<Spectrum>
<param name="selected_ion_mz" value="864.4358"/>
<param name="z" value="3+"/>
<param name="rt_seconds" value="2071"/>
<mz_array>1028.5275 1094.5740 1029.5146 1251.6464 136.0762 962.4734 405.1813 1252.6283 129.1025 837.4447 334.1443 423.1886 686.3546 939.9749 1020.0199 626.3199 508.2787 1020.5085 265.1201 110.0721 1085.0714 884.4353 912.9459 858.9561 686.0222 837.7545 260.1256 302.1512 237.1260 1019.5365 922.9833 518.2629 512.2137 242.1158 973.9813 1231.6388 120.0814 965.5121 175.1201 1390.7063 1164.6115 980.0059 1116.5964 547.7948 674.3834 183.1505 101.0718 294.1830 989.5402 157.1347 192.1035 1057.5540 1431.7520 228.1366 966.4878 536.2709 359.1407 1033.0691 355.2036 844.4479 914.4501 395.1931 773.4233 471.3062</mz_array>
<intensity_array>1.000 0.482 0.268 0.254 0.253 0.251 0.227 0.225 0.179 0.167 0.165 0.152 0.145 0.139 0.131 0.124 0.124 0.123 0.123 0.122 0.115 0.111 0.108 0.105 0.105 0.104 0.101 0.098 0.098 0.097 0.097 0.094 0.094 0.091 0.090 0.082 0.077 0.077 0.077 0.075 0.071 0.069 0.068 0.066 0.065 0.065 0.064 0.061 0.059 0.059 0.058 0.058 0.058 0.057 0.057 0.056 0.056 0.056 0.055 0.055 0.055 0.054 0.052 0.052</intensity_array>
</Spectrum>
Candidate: YTSALPNQGDLSLHPIGTGPFMFK
Confidence: 90%
Precursor error: -1.3 ppm
Bonds covered: 11 of 23
Precursor neutral mass: 2590.286 Da
Marked peaks: imm Q 101.0718 | imm H 110.0721 | imm F 120.0814 | y1-H2O 129.1025 | imm Y 136.0762 | a2 237.1260 | int TSA-H2O 242.1158 | int TSA 260.1256 | b2 265.1201 | y2 294.1830 | int GPF 302.1512 | b3-H2O 334.1443 | a4 395.1931 | b4-H2O 405.1813 | b4 423.1886 | a5 508.2787 | int PNQGD 512.2137 | b5-H2O 518.2629 | b5 536.2709 | y10^2+ 547.7948 | y16^2+ 858.9561 | y8 884.4353 | b9-H2O 914.4501 | y17^2+ 922.9833 | y18^2+ 980.0059 | y19-H2O^2+ 1019.5365 | y19-NH3^2+ 1020.0199 | y19^2+ 1028.5275 | y20^2+ 1085.0714 | y10 1094.5740 | y11 1231.6388 | y13 1431.7520

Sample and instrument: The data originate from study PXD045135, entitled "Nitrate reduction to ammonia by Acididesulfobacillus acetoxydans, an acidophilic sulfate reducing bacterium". Sample species: Acididesulfobacillus acetoxydans. The sample was digested using trypsin. MS instrument: Orbitrap Exploris 480 | fragmentation: HCD.